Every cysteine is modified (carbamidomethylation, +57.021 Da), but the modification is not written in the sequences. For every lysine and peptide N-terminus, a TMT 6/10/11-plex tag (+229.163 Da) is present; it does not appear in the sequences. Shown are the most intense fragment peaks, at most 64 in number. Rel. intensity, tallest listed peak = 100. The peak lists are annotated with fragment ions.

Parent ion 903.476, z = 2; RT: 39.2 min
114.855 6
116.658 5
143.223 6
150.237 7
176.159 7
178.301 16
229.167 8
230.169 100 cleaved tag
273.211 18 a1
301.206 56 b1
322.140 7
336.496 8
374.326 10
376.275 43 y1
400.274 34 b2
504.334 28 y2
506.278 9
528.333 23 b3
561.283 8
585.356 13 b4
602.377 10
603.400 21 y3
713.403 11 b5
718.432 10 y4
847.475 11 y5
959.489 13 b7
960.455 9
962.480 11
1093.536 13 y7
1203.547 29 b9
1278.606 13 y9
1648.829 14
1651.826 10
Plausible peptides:
1. AVQGQMDEDVQK, 0.99
PTMs: only the fixed ones | Calculated monoisotopic mass: 1804.9395 Da | Matched intensity: 74% | Bonds covered: 10 of 11 | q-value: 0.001 | Residues whose order the peaks leave open: M6-D7

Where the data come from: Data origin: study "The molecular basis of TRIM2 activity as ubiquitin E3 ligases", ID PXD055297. Organisms in this study: Homo sapiens and Mus musculus. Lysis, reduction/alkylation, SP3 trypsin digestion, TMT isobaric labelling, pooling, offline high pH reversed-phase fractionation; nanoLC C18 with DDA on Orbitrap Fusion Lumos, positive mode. Digestion protease: trypsin. Fragmented by HCD.